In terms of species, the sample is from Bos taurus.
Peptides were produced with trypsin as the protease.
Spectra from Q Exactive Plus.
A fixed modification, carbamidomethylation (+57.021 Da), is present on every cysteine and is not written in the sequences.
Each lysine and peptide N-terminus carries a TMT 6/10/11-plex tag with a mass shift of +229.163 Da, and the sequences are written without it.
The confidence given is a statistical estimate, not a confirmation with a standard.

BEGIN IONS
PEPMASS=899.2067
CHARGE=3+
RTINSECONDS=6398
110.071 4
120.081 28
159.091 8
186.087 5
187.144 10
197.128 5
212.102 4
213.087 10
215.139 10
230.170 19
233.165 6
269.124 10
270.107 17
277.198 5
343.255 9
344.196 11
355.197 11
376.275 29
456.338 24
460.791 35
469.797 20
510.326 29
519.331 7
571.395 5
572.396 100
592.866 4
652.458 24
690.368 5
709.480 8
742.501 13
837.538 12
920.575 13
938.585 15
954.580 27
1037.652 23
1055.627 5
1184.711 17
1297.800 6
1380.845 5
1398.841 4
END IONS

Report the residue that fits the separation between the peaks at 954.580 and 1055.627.
A difference of 101.047 is observed; it matches threonine (T), residue mass 101.048.

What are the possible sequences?
LLPVGQTVFITIETPDGIPVK (prob. 99%)

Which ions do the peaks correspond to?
{"120.081": "Imm-F", "186.087": "int GQ", "187.144": "int IT-CO", "197.128": "int PV", "213.087": "int PD", "215.139": "int IT", "230.170": "whole tag", "270.107": "int PDG", "343.255": "b1", "376.275": "y1", "456.338": "b2", "572.396": "y3", "652.458": "b4", "709.480": "b5", "742.501": "y5", "837.538": "b6", "920.575": "b7-H2O", "938.585": "b7", "954.580": "y7", "1037.652": "b8", "1055.627": "y8", "1184.711": "b9", "1297.800": "b10", "1380.845": "b11-H2O", "1398.841": "b11"}

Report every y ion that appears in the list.
y1, y3, y5, y7 and y8.

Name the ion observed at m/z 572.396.
Identity of m/z 572.396: y3 - the last 3 residues (PVK), charge 1+.

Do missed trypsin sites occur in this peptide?
No missed cleavages.